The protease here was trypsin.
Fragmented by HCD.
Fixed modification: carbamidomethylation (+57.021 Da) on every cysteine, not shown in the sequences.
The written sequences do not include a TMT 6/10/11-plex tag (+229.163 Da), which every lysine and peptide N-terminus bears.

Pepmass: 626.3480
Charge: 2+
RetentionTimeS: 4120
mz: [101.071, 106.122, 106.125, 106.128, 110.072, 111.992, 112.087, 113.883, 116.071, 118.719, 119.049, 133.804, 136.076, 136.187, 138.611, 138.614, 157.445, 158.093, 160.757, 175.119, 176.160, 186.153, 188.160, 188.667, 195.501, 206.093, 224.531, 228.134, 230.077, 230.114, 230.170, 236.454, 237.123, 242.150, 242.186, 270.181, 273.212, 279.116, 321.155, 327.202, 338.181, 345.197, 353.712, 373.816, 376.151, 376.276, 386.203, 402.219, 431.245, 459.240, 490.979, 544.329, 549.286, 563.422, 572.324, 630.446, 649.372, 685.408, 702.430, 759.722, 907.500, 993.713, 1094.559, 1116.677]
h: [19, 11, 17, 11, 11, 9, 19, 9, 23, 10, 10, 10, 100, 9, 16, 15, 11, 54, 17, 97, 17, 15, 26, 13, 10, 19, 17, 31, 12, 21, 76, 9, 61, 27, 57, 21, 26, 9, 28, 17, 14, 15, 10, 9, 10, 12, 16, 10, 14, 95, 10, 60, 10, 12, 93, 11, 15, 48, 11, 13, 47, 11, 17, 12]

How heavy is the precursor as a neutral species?
In daltons, 1250.681, from (m/z − 1.00728) × 2.

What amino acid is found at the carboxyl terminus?
Arginine (R)

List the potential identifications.
DGGILQTYR [99%]

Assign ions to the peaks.
175.12: y(1)+ | 338.18: y(2)+ | 907.50: y(8)+ | 345.20: b(1)+ | 402.22: b(2)+ | 459.24: b(3)+ | 572.32: b(4)+ | 685.41: b(5)+ | 158.09: y(1)-NH3+ | 321.16: y(2)-NH3+ | 431.25: a(3)+ | 544.33: a(4)+ | 228.13: int(GGI) | 101.07: Q immonium | 112.09: R-NH3 immonium | 136.08: Y immonium | 230.17: tag ion